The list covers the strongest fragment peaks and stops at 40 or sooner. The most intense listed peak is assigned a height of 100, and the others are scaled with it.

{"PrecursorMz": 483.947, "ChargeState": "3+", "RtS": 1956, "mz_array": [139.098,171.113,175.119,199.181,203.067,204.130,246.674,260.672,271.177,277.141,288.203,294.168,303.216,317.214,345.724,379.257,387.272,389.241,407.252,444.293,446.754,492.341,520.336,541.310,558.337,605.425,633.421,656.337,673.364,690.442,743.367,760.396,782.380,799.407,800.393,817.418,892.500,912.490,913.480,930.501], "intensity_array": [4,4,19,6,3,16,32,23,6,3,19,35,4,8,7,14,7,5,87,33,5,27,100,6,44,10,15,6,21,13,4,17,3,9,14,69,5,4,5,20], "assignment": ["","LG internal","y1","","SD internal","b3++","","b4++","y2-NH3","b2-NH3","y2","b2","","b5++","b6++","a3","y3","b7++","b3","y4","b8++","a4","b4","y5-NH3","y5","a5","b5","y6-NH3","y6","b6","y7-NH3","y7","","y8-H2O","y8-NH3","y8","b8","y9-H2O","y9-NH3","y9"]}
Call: RHLLLGSDNGVIR (confidence 99%)
Modifications: none
Molecular formula: C62H108N22O18
Calculated mass: 1448.8212 Da
Explained intensity: 93%
Bonds covered: 11 of 12
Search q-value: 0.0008
Species: Homo sapiens
Stretches of unproven order: R1-H2

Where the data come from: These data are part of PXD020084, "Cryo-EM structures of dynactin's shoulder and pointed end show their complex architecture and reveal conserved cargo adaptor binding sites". The sample under study is from Homo sapiens. Purified dynactin crosslinked with BS3, acetone precipitated, reduced, alkylated, Lys-C/trypsin digested; crosslinks enriched by SCX or peptide SEC fractionation; nanoLC on 50 cm EASY-Spray column, Orbitrap Fusion Lumos data-dependent acquisition. Experimental condition: run type: fraction series; material: purified dynactin complex from brain; treatment: BS3 crosslinking; dose: 1.5 mM BS3; time: 2 hours crosslinking at 4 °C; extract: strong cation exchange crosslink enrichment; fraction: SCX fractions 24-27. Enzyme used for proteolysis: trypsin. Spectra were acquired on Orbitrap Fusion Lumos.